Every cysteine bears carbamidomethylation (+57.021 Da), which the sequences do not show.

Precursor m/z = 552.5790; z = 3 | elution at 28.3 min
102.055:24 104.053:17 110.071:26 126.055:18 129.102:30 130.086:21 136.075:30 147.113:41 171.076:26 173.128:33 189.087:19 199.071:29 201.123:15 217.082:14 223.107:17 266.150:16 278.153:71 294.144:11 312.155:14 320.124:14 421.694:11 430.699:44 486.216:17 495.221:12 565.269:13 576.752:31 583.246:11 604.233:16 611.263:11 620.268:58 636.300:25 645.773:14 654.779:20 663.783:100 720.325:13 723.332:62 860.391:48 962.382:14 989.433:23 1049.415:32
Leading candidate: ESLSSYEHSASAEMK (99%)
Mods: none | Formula: C68H106N18O28S | Theoretical neutral mass: 1654.7145 Da | Precursor mass error: +0.4 ppm | Share of listed intensity explained: 82% | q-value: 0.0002 | From protein: Titin (TTN, Q8WZ42) | Protein's organism: Homo sapiens
Marked peaks: 147.113 -> y1 +K, 278.153 -> y2 +M, 565.269 -> y5 +SAE, 636.300 -> y6 +A, 723.332 -> y7 +S, 860.391 -> y8 +H, 430.699 -> y8^2+, 989.433 -> y9 +E, 495.221 -> y9^2+, 576.752 -> y10^2+ +Y, 620.268 -> y11^2+ +S, 663.783 -> y12^2+ +S, 720.325 -> y13^2+ +L, 217.082 -> b2 +ES, 129.102 -> y1-H2O, 130.086 -> y1-NH3, 421.694 -> y8-H2O^2+, 611.263 -> y11-H2O^2+, 654.779 -> y12-H2O^2+, 199.071 -> b2-H2O, 312.155 -> b3-H2O, 486.216 -> b5-H2O, 102.055 -> a1, 189.087 -> a2, 173.128 -> int. SL-CO, 201.123 -> int. SL, 104.053 -> Imm-M, 110.071 -> Imm-H, 136.075 -> Imm-Y

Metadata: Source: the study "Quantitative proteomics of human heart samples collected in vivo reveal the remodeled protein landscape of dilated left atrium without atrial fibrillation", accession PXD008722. The sample originates from Homo sapiens. Experimental condition: material: right atrium biopsy; clinical group: mitral valve regurgitation; fraction: 1. Proteins were proteolysed with trypsin. For these measurements the instrument was Q Exactive and fragmentation was done by HCD.